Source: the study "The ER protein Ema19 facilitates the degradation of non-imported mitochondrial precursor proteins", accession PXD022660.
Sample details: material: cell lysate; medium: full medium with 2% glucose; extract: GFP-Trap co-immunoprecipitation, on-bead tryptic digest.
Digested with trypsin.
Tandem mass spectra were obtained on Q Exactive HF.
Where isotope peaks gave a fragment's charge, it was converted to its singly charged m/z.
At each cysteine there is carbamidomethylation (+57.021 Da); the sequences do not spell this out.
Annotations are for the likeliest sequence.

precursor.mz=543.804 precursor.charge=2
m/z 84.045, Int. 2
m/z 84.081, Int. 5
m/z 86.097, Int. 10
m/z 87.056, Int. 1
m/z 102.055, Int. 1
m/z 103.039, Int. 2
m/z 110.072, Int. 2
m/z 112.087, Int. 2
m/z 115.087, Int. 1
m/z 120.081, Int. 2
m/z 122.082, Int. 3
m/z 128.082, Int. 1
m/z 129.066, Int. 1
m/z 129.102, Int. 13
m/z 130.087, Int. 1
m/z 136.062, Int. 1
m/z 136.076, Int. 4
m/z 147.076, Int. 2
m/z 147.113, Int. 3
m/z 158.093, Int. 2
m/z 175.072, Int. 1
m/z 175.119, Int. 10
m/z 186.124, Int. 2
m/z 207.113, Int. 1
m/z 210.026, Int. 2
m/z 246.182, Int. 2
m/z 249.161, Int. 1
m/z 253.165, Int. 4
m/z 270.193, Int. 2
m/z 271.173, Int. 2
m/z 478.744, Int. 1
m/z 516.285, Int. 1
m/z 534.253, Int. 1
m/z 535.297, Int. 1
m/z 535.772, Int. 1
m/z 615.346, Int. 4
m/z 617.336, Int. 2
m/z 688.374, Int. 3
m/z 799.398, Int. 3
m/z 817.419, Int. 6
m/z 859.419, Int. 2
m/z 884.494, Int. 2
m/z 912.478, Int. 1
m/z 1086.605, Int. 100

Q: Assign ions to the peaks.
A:
- y1 +R, 175.119
- y5, 516.285
- y6 +T, 617.336
- y7 +A, 688.374
- y8 +E, 817.419
- b2 +IR, 270.193
- b8, 799.398
- b9 +L, 912.478
- y1-17, 158.093
- y2-17, 271.173
- y9-17^2, 478.744
- b2-17, 253.165
- a9, 884.494
- precursor-17^2, 535.297
- precursor, 1086.605
- imm. E-18, 84.045
- imm. L/I, 86.097
- imm. N, 87.056
- imm. E, 102.055
- imm. R-17, 112.087

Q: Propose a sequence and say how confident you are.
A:
1) IREATGGNLR (confidence 99%)

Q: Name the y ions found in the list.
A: y1, y5, y6, y7 and y8.